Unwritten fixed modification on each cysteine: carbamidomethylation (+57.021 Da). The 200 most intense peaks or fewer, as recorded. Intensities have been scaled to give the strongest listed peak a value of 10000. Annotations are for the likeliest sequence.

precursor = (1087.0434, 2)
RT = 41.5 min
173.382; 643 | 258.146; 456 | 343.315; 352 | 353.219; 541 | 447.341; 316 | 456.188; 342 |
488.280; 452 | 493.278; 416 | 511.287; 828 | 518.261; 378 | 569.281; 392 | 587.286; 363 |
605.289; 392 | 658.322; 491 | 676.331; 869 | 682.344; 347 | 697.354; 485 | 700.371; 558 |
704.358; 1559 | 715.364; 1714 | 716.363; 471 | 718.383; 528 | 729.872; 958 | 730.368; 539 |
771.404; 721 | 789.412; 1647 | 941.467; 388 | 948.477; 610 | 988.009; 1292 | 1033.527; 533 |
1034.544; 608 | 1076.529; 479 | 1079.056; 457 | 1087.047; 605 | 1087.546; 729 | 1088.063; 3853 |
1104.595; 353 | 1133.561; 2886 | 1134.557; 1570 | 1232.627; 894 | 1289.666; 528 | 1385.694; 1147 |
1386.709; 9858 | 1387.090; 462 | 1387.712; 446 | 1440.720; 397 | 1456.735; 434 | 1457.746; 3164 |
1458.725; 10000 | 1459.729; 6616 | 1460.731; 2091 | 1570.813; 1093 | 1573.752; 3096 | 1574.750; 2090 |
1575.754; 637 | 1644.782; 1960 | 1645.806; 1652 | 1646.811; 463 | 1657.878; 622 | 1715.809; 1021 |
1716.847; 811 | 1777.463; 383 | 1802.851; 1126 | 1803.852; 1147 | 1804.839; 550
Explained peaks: 488.28 y4; 704.36 y6 +SE; 948.48 y8 +MI; 1076.53 y9 +Q; 1133.56 y10 +G; 1232.63 y11 +V; 1458.73 y13 +PE; 729.87 y13^2; 1573.75 y14 +D; 1644.78 y15 +A; 1715.81 y16 +A; 1802.85 y17 +S; 258.15 b3 +VAS; 715.36 b8; 941.47 b10 +PE; 1440.72 y13-H2O; 353.22 b4-H2O; 511.29 b6-H2O; 697.35 b8-H2O; 1087.05 prec^2; 716.36 b8 isotope; 730.37 y13^2 isotope; 1087.55 prec^2 isotope; 1134.56 y10 isotope; 1459.73 y13 isotope; 1460.73 y13 2nd isotope; 1574.75 y14 isotope; 1575.75 y14 2nd isotope; 1803.85 y17 isotope
Proposed peptides:
* VASISAADPEVGQMISEAIER - secure
Formula: C91H153N25O34S | Theoretical neutral mass: 2172.0732 Da | Error: -0.5 ppm | Explained intensity: 55% | Cleavages seen: 12 of 20 | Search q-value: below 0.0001 | Measured neutral mass: 2172.072 Da | Termini: one end was not made by the enzyme

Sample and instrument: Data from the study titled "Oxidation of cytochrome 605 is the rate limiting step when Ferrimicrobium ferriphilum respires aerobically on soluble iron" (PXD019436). Species sampled: Ferrimicrobium acidiphilum DSM 19497. The sample: strain: DSM 19497; material: cells. Protease: trypsin. Instrument = Orbitrap Fusion; fragmentation = HCD.